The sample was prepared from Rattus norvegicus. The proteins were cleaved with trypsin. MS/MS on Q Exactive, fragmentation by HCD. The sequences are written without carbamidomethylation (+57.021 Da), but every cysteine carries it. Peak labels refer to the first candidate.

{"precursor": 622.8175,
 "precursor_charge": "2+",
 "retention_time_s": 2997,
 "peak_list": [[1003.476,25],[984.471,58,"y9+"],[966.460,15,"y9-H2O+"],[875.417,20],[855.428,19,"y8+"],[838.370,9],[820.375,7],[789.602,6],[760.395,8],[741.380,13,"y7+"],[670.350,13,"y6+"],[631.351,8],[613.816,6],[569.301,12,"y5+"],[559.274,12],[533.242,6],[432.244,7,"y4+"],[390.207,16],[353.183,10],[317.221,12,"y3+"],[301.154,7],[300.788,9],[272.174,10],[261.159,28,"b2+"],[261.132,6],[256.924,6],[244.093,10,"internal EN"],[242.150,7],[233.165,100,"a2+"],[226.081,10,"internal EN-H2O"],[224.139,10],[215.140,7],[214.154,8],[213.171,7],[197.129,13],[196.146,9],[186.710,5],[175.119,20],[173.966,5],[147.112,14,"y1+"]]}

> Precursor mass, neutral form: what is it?
That works out to 1243.620 Da: (m/z − 1.00728) × 2.

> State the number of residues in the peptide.
Its length is 11 residues.

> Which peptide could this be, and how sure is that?
FIENATHDGLK [99%]

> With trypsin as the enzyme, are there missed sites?
None.

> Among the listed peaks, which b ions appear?
b2.